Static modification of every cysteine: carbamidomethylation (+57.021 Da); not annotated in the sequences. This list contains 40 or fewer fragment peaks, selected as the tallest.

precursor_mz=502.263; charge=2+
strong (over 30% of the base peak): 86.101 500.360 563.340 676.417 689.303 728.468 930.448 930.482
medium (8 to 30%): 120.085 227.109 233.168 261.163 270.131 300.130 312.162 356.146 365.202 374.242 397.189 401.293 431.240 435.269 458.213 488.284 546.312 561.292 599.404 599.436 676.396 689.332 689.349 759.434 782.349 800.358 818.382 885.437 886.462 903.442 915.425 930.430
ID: DCEVVLLR [fairly high, 90%]
Modified residues: only the fixed ones
Chemical formula: C42H74N12O14S
Calculated mass: 1002.5168 Da
Matched intensity: 12%
Bonds covered: 4 of 7
Protein match: Polyamine-transporting ATPase 13A3 (ATP13A3, Q9H7F0)
Location: 66-73
Neutral mass: 1002.511 Da
Fragment matches:
401.293: y3
500.360: y4
599.436: y5
728.468: y6

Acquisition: Sample origin: Homo sapiens. Protein digestion was performed with trypsin. Acquisition instrument: TripleTOF 5600.